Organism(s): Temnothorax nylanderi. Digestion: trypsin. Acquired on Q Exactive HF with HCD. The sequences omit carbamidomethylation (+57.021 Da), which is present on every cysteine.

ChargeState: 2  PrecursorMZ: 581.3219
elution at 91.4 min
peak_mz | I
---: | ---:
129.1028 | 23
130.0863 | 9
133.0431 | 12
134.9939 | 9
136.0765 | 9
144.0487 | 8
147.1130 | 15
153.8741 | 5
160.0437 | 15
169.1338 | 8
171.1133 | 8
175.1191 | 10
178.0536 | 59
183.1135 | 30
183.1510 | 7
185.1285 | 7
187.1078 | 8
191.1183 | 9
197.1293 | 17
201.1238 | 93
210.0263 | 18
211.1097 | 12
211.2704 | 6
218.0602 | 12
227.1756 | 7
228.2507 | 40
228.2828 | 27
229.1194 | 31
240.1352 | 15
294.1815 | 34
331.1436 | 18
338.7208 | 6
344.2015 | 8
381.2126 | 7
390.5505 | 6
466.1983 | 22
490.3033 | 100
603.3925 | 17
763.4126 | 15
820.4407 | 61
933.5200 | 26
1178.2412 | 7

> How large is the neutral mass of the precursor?
The m/z less the proton mass (1.00728), all multiplied by 2, is 1160.629 Da.

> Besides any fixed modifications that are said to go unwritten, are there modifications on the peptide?
Modifications to report: none.

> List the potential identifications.
#1 EVLGCIPVFK (99%)

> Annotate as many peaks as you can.
129.10 -> y1-H2O; 130.09 -> y1-NH3; 133.04 -> imm(C(cam)); 147.11 -> y1; 169.13 -> internal PV-CO; 171.11 -> internal LG; 197.13 -> internal PV; 201.12 -> a2; 211.11 -> b2-H2O; 218.06 -> internal GC; 229.12 -> b2; 294.18 -> y2; 331.14 -> internal LGC; 381.21 -> b4-H2O; 490.30 -> y4; 603.39 -> y5; 763.41 -> y6; 820.44 -> y7; 933.52 -> y8